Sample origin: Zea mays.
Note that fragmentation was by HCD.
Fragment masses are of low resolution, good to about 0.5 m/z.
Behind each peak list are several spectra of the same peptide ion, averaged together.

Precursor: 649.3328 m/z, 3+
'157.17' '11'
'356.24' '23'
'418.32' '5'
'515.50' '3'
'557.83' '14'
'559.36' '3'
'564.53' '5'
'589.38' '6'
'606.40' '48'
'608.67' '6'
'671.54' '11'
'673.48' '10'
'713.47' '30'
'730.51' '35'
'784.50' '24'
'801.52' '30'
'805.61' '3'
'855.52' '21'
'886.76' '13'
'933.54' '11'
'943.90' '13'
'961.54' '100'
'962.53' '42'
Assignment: RNFSTPEEIAAGTSGRPR
Conf.: fairly high
Runners-up: none
PTMs: none; Molecular formula: C81H132N28O28; Explained intensity: 86%
Identified fragments: [(673.48, "y6"), (730.51, "y7"), (801.52, "y8"), (557.83, "y11 2+"), (418.32, "b3"), (606.40, "b5"), (961.54, "b8"), (157.17, "y1-H2O"), (713.47, "y7-NH3"), (784.50, "y8-NH3"), (855.52, "y9-NH3"), (589.38, "b5-NH3"), (564.53, "b10-H2O 2+"), (933.54, "a8"), (886.76, "b17 2+ or y17-H2O 2+"), (962.53, "b8 13C")]